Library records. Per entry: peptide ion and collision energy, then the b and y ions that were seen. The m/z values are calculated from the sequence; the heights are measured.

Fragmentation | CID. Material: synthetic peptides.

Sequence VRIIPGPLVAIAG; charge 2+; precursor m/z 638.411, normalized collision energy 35
260.16 / 1 "y3"
331.20 / 2 "y4"
423.78 / 1 "b8++"
473.32 / 18 "b9++"
482.34 / 21 "b4"
508.83 / 71 "b10++"
543.35 / 2 "y6"
565.38 / 100 "b11++"
579.40 / 3 "b5"
588.88 / 2 "y12++"
600.89 / 96 "b12++"
794.48 / 20 "y9"
846.56 / 3 "b8"
907.56 / 1 "y10"
945.62 / 12 "b9"
1016.66 / 22 "b10"
1129.75 / 2 "b11"

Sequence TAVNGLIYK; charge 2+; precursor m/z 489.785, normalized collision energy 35
173.09 / 24 "b2"
272.16 / 10 "b3"
310.18 / 10 "y2"
386.20 / 5 "b4"
403.74 / 20 "y7++"
423.26 / 6 "y3"
439.26 / 2 "y8++"
536.34 / 2 "y4"
556.31 / 2 "b6"
593.37 / 16 "y5"
669.39 / 5 "b7"
707.41 / 57 "y6"
806.48 / 100 "y7"
832.46 / 3 "b8"
877.51 / 3 "y8"

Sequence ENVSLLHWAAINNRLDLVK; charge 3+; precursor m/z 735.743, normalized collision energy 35
244.09 / 5 "b2"
246.18 / 2 "y2"
343.16 / 3 "b3"
359.27 / 13 "y3"
430.19 / 1 "b4"
474.29 / 1 "y4"
486.29 / 2 "y8++"
525.77 / 6 "b9++"
543.28 / 5 "b5"
578.35 / 4 "y10++"
587.38 / 2 "y5"
613.86 / 10 "y11++"
656.36 / 3 "b6"
706.90 / 20 "y12++"
775.43 / 86 "y13++"
793.42 / 4 "b7"
809.93 / 3 "b14++"
831.98 / 72 "y14++"
857.52 / 2 "y7"
866.47 / 2 "b15++"
888.52 / 28 "y15++"
923.98 / 16 "b16++"
932.03 / 100 "y16++"
971.56 / 28 "y8"
979.50 / 2 "b8"
980.52 / 15 "b17++"
981.57 / 39 "y17++"
1030.06 / 27 "b18++"
1050.54 / 1 "b9"
1084.65 / 1 "y9"
1155.68 / 2 "y10"
1226.72 / 3 "y11"

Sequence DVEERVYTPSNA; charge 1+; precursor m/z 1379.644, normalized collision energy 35
489.23 / 1 "y5"
629.29 / 6 "b5"
728.36 / 2 "b6"
891.42 / 3 "b7"
907.46 / 25 "y8"
992.47 / 10 "b8"
1036.51 / 69 "y9"
1165.55 / 3 "y10"
1176.55 / 4 "b10"
1264.62 / 100 "y11"
1290.60 / 12 "b11"